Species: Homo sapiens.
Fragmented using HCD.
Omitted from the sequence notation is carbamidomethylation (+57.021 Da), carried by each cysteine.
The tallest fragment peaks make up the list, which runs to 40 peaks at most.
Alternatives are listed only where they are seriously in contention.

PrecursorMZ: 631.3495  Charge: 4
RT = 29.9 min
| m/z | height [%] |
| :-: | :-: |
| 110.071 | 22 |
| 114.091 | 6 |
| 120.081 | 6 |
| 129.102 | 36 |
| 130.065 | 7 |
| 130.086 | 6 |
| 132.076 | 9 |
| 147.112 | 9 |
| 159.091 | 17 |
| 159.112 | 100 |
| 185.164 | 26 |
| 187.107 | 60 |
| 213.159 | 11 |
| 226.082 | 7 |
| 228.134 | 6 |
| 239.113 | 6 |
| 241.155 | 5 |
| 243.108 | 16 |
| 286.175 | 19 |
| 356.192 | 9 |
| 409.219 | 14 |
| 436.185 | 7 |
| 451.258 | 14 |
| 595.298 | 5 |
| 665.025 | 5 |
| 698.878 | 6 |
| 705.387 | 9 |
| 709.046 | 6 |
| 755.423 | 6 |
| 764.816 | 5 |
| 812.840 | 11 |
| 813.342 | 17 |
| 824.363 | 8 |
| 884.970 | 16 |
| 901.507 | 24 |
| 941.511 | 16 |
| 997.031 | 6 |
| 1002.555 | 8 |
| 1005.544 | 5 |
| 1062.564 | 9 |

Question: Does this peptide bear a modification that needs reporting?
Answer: Negative.

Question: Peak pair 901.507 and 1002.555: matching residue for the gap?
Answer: The observed gap, 101.048, agrees with the residue mass of threonine (T), 101.048.

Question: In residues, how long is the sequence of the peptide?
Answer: 22 residues long.

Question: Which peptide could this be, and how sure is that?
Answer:
1. SVVLNQLCVLHEKTPVSDRVTK, probability 99%

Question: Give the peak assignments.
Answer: 110.07 -> H immonium; 129.10 -> y1-H2O; 130.09 -> y1-NH3; 147.11 -> y1; 159.11 -> a2; 185.16 -> VL-CO internal; 187.11 -> b2; 213.16 -> VL internal; 228.13 -> LN internal; 243.11 -> NQ internal; 286.18 -> b3; 356.19 -> LNQ internal; 451.26 -> y8²⁺; 698.88 -> y12²⁺; 705.39 -> y6; 755.42 -> y13²⁺; 884.97 -> y15²⁺; 901.51 -> y8; 941.51 -> y16²⁺; 997.03 -> y17-NH3²⁺; 1002.56 -> y9; 1005.54 -> y17²⁺; 1062.56 -> y18²⁺

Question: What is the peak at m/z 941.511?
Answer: Ion y16²⁺ is the peak at m/z 941.511: the last 16 residues (LCVLHEKTPVSDRVTK), charge 2+.

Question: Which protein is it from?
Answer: Albumin (ALB, P02768), residues 478 to 499.

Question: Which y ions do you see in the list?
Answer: y1, y6, y8, y9, y12, y13, y15, y16, y17 and y18.